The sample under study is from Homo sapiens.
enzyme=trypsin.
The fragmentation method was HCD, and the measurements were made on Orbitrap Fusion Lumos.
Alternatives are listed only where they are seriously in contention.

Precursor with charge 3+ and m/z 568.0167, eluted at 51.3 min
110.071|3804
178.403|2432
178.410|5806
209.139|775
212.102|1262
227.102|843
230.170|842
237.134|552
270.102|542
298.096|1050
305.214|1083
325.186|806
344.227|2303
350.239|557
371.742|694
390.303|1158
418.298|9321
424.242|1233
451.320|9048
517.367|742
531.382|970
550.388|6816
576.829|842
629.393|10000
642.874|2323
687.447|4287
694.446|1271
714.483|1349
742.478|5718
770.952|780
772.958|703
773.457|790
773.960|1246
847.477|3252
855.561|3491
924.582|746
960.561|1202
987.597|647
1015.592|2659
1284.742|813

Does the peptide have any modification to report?
Yes, modified as follows: a TMTpro tag on the N-terminus, carbamidomethylation on C6 and a TMTpro tag on K9.

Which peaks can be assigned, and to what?
451.320: y1 +K[+304.2071]; 550.388: y2 +V; 687.447: y3 +H; 344.227: y3^2; 847.477: y4 +C[+57.0215]; 424.242: y4^2; 960.561: y5 +L; 1284.742: y8 +PNI; 642.874: y8^2; 418.298: b1 +[+304.2071]-L; 629.393: b3 +PN; 742.478: b4 +I; 855.561: b5 +L; 1015.592: b6 +C[+57.0215]; 576.829: b7^2 +H; 390.303: a1; 714.483: a4; 987.597: a6; 209.139: internal HV-28; 212.102: internal PN; 237.134: internal HV; 270.102: internal C[+57.0215]H-28; 298.096: internal C[+57.0215]H; 325.186: internal PNI; 110.071: immonium H; 305.214: whole tag

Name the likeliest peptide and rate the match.
[+304.2071]-LPNILC[+57.0215]HVK[+304.2071], firm

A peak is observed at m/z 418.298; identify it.
m/z 418.298 is identified as b1, representing the first residue (L), charge 1+.

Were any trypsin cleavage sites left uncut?
None.

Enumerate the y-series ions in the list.
y1, y2, y3, y4, y5 and y8.

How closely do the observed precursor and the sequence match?
The calculated m/z is 568.0158, so the error is +1.5 ppm.